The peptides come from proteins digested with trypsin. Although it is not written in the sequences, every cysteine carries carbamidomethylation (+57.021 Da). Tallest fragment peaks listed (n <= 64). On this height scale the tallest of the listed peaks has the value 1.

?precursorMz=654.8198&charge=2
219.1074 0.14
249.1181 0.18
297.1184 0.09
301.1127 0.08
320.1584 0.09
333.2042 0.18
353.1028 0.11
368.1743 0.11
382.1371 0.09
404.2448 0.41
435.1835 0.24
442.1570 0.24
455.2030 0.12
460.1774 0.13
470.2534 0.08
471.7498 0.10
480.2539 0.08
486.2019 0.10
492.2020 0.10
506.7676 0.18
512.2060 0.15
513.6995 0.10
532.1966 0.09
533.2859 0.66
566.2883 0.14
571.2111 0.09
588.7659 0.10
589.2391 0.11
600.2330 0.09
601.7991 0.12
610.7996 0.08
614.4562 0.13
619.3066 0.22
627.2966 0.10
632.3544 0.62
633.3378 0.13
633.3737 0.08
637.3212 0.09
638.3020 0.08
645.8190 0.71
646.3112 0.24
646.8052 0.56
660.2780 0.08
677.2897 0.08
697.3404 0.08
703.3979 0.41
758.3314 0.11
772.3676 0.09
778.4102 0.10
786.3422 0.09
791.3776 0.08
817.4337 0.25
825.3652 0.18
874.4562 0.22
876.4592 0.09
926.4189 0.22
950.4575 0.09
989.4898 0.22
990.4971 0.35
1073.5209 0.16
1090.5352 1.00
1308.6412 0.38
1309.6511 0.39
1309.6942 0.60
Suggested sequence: AFTDGNAVEASVK (prob. 0.99)
Error: -8.2 ppm
Bond coverage: 10 of 12
Neutral mass: 1307.625 Da
Peptide ends: one end was not made by the enzyme
Stretches of unproven order: S11-K13
Labelled peaks: b2 = 219.1074 | b3 = 320.1584 | y3 = 333.2042 | y4 = 404.2448 | b4 = 435.1835 | b5 = 492.2020 | y5 = 533.2859 | y12-NH3^2 = 610.7996 | y12^2 = 619.3066 | y6 = 632.3544 | precursor-H2O^2 = 645.8190 | precursor-NH3^2 = 646.3112 | b7 = 677.2897 | y7 = 703.3979 | b8-H2O = 758.3314 | y8 = 817.4337 | y9 = 874.4562 | y10 = 989.4898 | y11-NH3 = 1073.5209 | y11 = 1090.5352 | precursor = 1308.6412 | precursor M+1 = 1309.6511